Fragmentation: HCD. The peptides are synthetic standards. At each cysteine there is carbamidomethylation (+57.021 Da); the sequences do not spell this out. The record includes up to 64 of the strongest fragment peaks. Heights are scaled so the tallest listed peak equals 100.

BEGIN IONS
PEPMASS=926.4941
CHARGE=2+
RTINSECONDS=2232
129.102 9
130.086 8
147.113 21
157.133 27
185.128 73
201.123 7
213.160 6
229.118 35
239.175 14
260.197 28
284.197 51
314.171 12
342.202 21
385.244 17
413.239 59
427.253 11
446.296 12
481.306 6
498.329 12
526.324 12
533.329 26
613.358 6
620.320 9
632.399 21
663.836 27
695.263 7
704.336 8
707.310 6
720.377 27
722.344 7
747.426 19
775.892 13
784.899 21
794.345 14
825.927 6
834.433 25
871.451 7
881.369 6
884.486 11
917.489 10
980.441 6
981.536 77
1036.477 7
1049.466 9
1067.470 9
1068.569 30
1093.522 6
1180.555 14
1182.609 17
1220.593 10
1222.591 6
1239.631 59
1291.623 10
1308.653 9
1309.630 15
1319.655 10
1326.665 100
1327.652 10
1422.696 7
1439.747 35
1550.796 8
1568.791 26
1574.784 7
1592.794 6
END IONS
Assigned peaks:
147.11  y_1 +K
260.20  y_2 +L
446.30  y_4 +SV
533.33  y_5 +S
632.40  y_6 +V
747.43  y_7 +D
884.49  y_8 +H
981.54  y_9 +P
1068.57  y_10 +S
1182.61  y_11 +N
1239.63  y_12 +G
620.32  y_12 2+
1326.67  y_13 +S
663.84  y_13 2+
1439.75  y_14 +L
720.38  y_14 2+
1568.79  y_15 +E
784.90  y_15 2+
834.43  y_16 2+ +V
185.13  b_2 +AL
284.20  b_3 +V
413.24  b_4 +E
526.32  b_5 +L
613.36  b_6 +S
871.45  b_9 +GNS
1220.59  b_12 +PHD
1319.66  b_13 +V
1592.79  b_16 +SSV
129.10  y_1-H2O
130.09  y_1-NH3
1308.65  y_13-H2O
1309.63  y_13-NH3
775.89  y_15-H2O 2+
825.93  y_16-NH3 2+
1574.78  b_16-H2O
157.13  a_2
385.24  a_4
498.33  a_5
917.49  parent-H2O 2+
201.12  internal-LS
213.16  internal-LV
229.12  internal-VE
342.20  internal-LVE
Candidate: ALVELSGNSPHDVSSVLK
Certainty: 0.99
Calculated monoisotopic mass: 1850.9738 Da
Backbone bonds with an ion: 15 of 17
Observed mass: 1850.974 Da
Residues the ladder does not order: A1-L2, S15-V16